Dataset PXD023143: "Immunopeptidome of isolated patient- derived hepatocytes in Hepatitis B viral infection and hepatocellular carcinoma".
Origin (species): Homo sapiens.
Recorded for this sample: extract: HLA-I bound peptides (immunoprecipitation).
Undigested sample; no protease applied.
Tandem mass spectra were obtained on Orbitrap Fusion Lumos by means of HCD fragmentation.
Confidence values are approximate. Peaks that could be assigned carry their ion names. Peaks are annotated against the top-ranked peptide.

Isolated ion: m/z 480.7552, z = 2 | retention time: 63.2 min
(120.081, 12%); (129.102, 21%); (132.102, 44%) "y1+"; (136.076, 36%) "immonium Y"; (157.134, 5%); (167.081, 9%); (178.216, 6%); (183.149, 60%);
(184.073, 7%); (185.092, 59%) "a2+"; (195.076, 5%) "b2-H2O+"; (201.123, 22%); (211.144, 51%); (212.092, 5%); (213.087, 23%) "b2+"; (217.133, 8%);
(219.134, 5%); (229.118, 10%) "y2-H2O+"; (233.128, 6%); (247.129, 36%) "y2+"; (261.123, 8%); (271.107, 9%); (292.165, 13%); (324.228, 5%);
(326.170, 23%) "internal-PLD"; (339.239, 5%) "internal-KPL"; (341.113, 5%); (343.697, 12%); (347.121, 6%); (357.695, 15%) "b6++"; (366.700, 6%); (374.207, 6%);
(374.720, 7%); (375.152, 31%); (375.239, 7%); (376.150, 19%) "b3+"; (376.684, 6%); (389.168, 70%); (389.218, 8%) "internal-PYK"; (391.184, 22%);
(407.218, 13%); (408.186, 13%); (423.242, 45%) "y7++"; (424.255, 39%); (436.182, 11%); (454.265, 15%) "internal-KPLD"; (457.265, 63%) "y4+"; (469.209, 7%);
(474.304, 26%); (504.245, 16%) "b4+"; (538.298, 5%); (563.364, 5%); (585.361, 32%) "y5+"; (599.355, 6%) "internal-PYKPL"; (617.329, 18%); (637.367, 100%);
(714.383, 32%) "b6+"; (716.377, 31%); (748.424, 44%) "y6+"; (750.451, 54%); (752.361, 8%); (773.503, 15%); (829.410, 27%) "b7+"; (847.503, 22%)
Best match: DPYKPLDI, probability 0.99
Modifications: none
Theoretical neutral mass: 959.4964 Da
Intensity explained: 41%
Bond coverage: 6 of 7
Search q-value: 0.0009
Source protein: Protein mono-ADP-ribosyltransferase PARP4 (PARP4, Q9UKK3)
Location: 93-100
Neutral mass: 959.496 Da
Residues whose order the peaks leave open: P5-L6